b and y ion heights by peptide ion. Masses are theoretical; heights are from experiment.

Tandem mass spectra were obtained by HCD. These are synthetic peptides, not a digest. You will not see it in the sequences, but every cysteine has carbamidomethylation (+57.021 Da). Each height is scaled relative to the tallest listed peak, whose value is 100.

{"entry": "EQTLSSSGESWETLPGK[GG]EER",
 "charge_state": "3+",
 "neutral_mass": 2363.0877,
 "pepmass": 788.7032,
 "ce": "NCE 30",
 "peakList": [[829.416,100.0,"y6"],[415.212,21.0,"y6++"],[1043.548,18.0,"y8"],[942.500,12.0,"y7"],[1172.591,11.0,"y9"],[258.108,10.0,"b2"],[732.363,7.0,"y5"],[359.156,5.0,"b3"],[946.935,5.0,"y16++"],[304.162,4.0,"y2"],[1358.670,4.0,"y10"],[175.119,3.0,"y1"],[433.204,3.0,"y3"],[1445.702,3.0,"y11"],[471.754,2.0,"y7++"],[816.387,2.0,"y13++"],[859.903,2.0,"y14++"],[903.419,2.0,"y15++"],[1006.432,2.0,"b10"],[472.240,1.0,"b4"],[675.342,1.0,"y4"],[679.839,1.0,"y10++"],[919.400,1.0,"b9"],[1003.477,1.0,"y17++"]]}

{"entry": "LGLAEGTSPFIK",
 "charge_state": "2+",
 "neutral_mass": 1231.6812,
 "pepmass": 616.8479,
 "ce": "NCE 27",
 "peakList": [[749.419,100.0,"y7"],[878.462,89.0,"y8"],[949.499,82.0,"y9"],[284.197,49.0,"b3"],[147.113,23.0,"y1"],[171.113,22.0,"b2"],[1119.604,22.0,"y11"],[355.234,21.0,"b4"],[504.318,21.0,"y4"],[484.277,13.0,"b5"],[591.350,13.0,"y5"],[692.398,13.0,"y6"],[1062.583,11.0,"y10"],[531.795,9.0,"y10++"],[260.197,8.0,"y2"],[475.253,5.0,"y9++"],[560.306,5.0,"y11++"],[439.735,4.0,"y8++"],[973.499,4.0,"b10"]]}

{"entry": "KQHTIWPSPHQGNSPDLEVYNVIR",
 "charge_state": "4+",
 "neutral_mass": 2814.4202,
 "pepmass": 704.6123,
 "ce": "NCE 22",
 "peakList": [[664.378,100.0,"y5"],[685.001,70.3,"b18+++"],[1026.998,62.2,"b18++"],[905.935,56.7,"b16++"],[763.446,45.9,"y6"],[501.314,32.4,"y4"],[962.979,32.4,"y17++"],[962.477,29.7,"b17++"],[604.292,21.6,"b16+++"],[642.322,21.6,"y17+++"],[892.489,21.6,"y7"],[641.987,16.2,"b17+++"],[718.024,16.2,"b19+++"],[799.895,16.2,"b14++"],[1076.532,16.2,"b19++"],[288.203,13.5,"y2"],[382.227,13.5,"y6++"],[332.692,10.8,"y5++"],[175.119,8.1,"y1"],[387.271,8.1,"y3"],[397.719,8.1,"b6++"],[609.330,8.1,"y10++"],[699.357,8.1,"b12++"],[503.290,5.4,"y8++"],[608.352,5.4,"b5"],[772.378,5.4,"b20+++"],[843.415,5.4,"b22+++"],[446.748,2.7,"y7++"],[794.431,2.7,"b6"],[1005.573,2.7,"y8"]]}

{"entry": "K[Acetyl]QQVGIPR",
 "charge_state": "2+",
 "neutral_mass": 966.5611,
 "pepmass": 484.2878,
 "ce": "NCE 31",
 "peakList": [[669.404,100.0,"y6"],[442.277,56.0,"y4"],[272.172,51.0,"y2"],[299.171,45.0,"b2"],[541.346,41.0,"y5"],[797.463,26.0,"y7"],[427.230,18.0,"b3"],[385.256,7.0,"y3"],[175.119,6.0,"y1"],[526.298,5.0,"b4"],[271.176,2.0,"y5++"],[583.320,2.0,"b5"],[399.235,1.0,"y7++"]]}

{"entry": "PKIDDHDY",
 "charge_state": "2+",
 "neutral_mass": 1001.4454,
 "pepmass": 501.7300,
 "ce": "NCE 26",
 "peakList": [[777.305,100.0,"y6"],[411.193,71.0,"b7++"],[226.155,38.0,"b2"],[453.204,27.0,"y7++"],[905.400,27.0,"y7"],[664.221,20.0,"y5"],[706.352,17.0,"b6"],[297.108,15.0,"y2"],[549.194,11.0,"y4"],[182.081,10.0,"y1"],[353.680,10.0,"b6++"],[339.239,9.0,"b3"],[434.167,9.0,"y3"],[454.266,9.0,"b4"],[569.293,6.0,"b5"],[821.379,5.0,"b7"]]}

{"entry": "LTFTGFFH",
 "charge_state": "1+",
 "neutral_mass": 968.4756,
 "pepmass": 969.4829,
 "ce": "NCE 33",
 "peakList": [[156.077,100.0,"y1"],[303.145,98.0,"y2"],[507.235,40.0,"y4"],[608.283,31.0,"y5"],[755.351,25.0,"y6"],[450.214,23.0,"y3"],[520.277,15.0,"b5"],[667.345,11.0,"b6"],[856.399,11.0,"y7"],[215.139,8.0,"b2"],[814.413,7.0,"b7"],[463.255,5.0,"b4"],[362.207,4.0,"b3"]]}

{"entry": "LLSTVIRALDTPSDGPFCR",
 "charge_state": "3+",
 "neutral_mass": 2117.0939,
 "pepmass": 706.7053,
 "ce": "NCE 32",
 "peakList": [[946.470,100.0,"y17++"],[636.292,76.0,"y5"],[935.404,26.0,"y8"],[227.175,23.0,"b2"],[468.206,19.0,"y8++"],[1036.452,18.0,"y9"],[838.351,16.0,"y7"],[802.896,14.0,"y14++"],[902.954,14.0,"y16++"],[1082.657,13.0,"b10"],[751.319,11.0,"y6"],[1003.012,11.0,"y18++"],[852.430,9.0,"y15++"],[1183.704,9.0,"b11"],[579.271,7.0,"y4"],[175.119,6.0,"y1"],[314.207,4.0,"b3"],[1151.479,4.0,"y10"],[290.139,3.0,"y4++"],[746.354,3.0,"y13++"],[854.546,3.0,"b8"],[335.150,2.0,"y2"],[482.218,2.0,"y3"],[518.729,2.0,"y9++"],[967.630,2.0,"b9"],[1264.563,2.0,"y11"],[1335.600,2.0,"y12"]]}

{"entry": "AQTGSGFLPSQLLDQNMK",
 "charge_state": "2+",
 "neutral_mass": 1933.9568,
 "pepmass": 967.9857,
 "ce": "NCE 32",
 "peakList": [[1173.593,100.0,"y10"],[1286.677,20.0,"y11"],[635.282,18.0,"y5"],[200.103,17.0,"b2"],[520.255,14.0,"y4"],[748.366,13.0,"y6"],[861.450,8.0,"y7"],[1490.767,7.0,"y13"],[392.196,6.0,"y3"],[587.300,6.0,"y10++"],[1076.541,6.0,"y9"],[301.151,5.0,"b3"],[762.378,5.0,"b8"],[989.508,5.0,"y8"],[1433.746,5.0,"y12"],[649.294,4.0,"b7"],[1634.821,4.0,"y15"],[147.113,3.0,"y1"],[1577.799,3.0,"y14"],[1735.868,3.0,"y16"],[278.153,2.0,"y2"],[643.842,2.0,"y11++"],[358.172,1.0,"b4"],[859.431,1.0,"b9"],[868.438,1.0,"y16++"]]}

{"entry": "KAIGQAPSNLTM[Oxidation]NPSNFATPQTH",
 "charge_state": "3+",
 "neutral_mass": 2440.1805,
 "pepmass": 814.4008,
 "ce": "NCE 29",
 "peakList": [[482.236,100.0,"y4"],[156.077,50.6,"y1"],[1099.517,39.0,"y10"],[569.341,33.8,"b6"],[583.283,28.6,"y5"],[550.262,26.0,"y10++"],[257.124,24.7,"y2"],[654.321,23.4,"y6"],[867.468,19.5,"b9"],[801.389,18.2,"y7"],[980.552,18.2,"b10"],[915.432,14.3,"y8"],[498.303,13.0,"b5"],[1002.464,13.0,"y9"],[490.780,10.4,"b10++"],[1081.600,10.4,"b11"],[313.223,7.8,"b3"],[936.931,7.8,"y17++"],[1213.560,7.8,"y11"],[1342.678,7.8,"b13"],[671.843,6.5,"b13++"],[894.441,6.5,"b17++"],[1228.635,6.5,"b12"],[200.139,3.9,"b2"],[434.238,3.9,"b9++"],[541.304,3.9,"b11++"],[607.283,3.9,"y11++"],[820.907,3.9,"b16++"],[972.449,3.9,"y18++"]]}

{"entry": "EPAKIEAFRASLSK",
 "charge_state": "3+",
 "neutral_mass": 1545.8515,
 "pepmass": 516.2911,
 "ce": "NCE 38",
 "peakList": [[147.113,100.0,"y1"],[234.145,71.0,"y2"],[561.319,64.0,"y10++"],[504.777,47.0,"y9++"],[1008.547,38.0,"y9"],[625.367,35.0,"y11++"],[660.885,27.0,"y12++"],[879.505,24.0,"y8"],[440.256,23.0,"y8++"],[1121.631,23.0,"y10"],[661.399,22.0,"y6"],[347.229,8.0,"y3"],[434.261,8.0,"y4"],[700.880,8.0,"b13++"],[808.468,8.0,"y7"],[227.103,7.0,"b2"],[404.737,4.0,"y7++"],[539.319,4.0,"b5"],[557.306,3.0,"b10++"],[657.364,3.0,"b12++"],[426.235,2.0,"b4"],[709.412,2.0,"y13++"],[739.398,2.0,"b7"],[331.203,1.0,"y6++"]]}

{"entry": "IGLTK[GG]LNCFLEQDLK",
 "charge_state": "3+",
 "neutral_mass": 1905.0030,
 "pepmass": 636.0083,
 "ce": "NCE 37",
 "peakList": [[745.409,100.0,"y6"],[632.325,94.0,"y5"],[260.197,73.0,"y2"],[892.477,51.0,"y7"],[503.282,49.0,"y4"],[171.113,47.0,"b2"],[147.113,42.0,"y1"],[1166.551,39.0,"y9"],[375.224,35.0,"y3"],[627.382,27.0,"b5"],[1052.508,26.0,"y8"],[1279.635,25.0,"y10"],[740.466,14.0,"b6"],[284.197,13.0,"b3"],[385.245,8.0,"b4"],[854.509,6.0,"b7"],[761.390,5.0,"y11++"],[1014.540,4.0,"b8"],[427.758,3.0,"b7++"],[1161.609,3.0,"b9"],[507.774,2.0,"b8++"],[1521.773,2.0,"y11"]]}

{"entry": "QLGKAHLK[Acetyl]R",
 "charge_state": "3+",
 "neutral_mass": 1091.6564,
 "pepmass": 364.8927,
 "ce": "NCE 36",
 "peakList": [[458.309,100.0,"y3"],[298.187,54.0,"y4++"],[595.367,48.0,"y4"],[345.224,47.0,"y2"],[666.405,47.0,"y5"],[175.119,37.0,"y1"],[426.264,18.0,"y7++"],[333.706,16.0,"y5++"],[397.753,5.0,"y6++"],[229.658,1.0,"y3++"],[427.266,1.0,"b4"],[851.521,1.0,"y7"]]}

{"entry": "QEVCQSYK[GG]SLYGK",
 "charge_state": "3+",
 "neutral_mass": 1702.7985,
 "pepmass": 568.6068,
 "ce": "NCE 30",
 "peakList": [[567.314,100.0,"y5"],[204.134,67.0,"y2"],[367.198,61.0,"y3"],[809.452,50.0,"y6"],[674.322,49.0,"y10++"],[1059.547,32.0,"y8"],[972.515,24.0,"y7"],[486.761,23.0,"y7++"],[405.229,21.0,"y6++"],[480.282,21.0,"y4"],[147.113,19.0,"y1"],[530.277,16.0,"y8++"],[723.856,13.0,"y11++"],[258.108,12.0,"b2"],[357.177,10.0,"b3"],[1187.605,9.0,"y9"],[517.208,8.0,"b4"],[895.361,8.0,"b7"],[594.306,6.0,"y9++"],[645.266,4.0,"b5"],[732.298,2.0,"b6"]]}